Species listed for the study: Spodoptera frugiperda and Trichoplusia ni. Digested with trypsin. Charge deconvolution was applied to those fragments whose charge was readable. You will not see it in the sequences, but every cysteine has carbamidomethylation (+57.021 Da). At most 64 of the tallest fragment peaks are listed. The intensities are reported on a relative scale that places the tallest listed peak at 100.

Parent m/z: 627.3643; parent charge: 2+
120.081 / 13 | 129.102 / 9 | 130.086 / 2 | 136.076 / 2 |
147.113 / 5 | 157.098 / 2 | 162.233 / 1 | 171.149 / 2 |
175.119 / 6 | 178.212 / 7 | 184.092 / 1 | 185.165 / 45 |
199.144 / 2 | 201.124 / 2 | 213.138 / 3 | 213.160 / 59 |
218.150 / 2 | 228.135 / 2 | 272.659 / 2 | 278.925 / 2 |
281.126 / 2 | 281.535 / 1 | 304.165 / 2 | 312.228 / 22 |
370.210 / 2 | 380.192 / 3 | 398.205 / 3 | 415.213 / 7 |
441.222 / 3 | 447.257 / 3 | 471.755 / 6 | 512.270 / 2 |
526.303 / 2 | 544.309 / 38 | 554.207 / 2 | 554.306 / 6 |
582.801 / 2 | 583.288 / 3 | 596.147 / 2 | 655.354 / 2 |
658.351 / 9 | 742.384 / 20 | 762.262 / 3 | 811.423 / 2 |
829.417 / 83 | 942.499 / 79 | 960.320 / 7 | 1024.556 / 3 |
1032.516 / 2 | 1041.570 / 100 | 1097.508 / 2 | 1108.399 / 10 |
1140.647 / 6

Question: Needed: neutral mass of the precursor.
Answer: Taking the proton mass 1.00728 off the m/z and then multiplying by 2 gives 1252.714 Da.

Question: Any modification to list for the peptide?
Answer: No, none to report.

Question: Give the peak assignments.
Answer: 175.119 (y1); 304.165 (y2); 441.222 (y3); 554.306 (y4); 655.354 (y5); 742.384 (y6); 829.417 (y7); 415.213 (y7++); 942.499 (y8); 471.755 (y8++); 1041.570 (y9); 1140.647 (y10); 213.160 (b2); 312.228 (b3); 185.165 (a2); 171.149 (int(VV-CO)); 199.144 (int(VV)); 201.124 (int(LS)); 380.192 (int(LHE))

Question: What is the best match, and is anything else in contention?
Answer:
  IVVLSSTLHER, very high

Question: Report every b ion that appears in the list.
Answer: b2 and b3.